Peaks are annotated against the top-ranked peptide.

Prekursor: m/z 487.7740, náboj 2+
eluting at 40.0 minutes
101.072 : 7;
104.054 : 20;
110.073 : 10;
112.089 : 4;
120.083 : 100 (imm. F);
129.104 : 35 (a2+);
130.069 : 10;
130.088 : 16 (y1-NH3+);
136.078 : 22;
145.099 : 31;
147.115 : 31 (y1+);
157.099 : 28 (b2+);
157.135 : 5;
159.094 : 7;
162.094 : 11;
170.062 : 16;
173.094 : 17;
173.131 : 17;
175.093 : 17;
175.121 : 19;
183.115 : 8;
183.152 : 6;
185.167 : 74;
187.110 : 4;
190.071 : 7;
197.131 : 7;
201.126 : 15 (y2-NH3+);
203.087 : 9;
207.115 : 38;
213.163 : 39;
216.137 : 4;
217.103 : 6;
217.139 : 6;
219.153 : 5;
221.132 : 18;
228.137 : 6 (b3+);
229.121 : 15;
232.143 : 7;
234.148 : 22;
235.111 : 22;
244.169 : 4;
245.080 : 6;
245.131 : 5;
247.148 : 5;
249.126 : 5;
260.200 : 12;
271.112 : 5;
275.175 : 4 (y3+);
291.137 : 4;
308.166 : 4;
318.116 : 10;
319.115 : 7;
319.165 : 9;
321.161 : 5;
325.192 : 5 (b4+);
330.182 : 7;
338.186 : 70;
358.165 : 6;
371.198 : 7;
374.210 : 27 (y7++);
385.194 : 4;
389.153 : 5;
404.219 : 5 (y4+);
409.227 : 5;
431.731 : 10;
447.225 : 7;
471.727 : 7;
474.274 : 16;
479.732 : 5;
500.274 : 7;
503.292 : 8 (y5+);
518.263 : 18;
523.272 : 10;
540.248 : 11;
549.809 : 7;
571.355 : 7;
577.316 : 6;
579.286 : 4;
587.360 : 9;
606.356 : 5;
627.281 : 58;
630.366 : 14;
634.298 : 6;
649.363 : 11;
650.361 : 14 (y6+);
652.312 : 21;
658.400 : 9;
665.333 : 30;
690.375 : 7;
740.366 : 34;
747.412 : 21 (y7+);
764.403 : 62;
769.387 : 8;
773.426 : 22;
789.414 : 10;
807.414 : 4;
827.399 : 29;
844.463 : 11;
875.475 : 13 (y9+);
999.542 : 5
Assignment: VGAPFVEGAK
Probability: 0.99
Other possibilities: none
Bond coverage: 8 of 9 | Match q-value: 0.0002 | Protein's organism: Leuconostoc gelidum | Observed mass: 973.533 Da | Order taken from the database: G8-A9

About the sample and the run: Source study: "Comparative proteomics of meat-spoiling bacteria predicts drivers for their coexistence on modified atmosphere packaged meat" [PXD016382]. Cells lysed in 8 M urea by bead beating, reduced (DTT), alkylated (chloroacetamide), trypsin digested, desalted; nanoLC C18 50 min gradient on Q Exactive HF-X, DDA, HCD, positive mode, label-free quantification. For digestion, trypsin was used. Mass spectrometer Q Exactive HF-X, fragmentation HCD.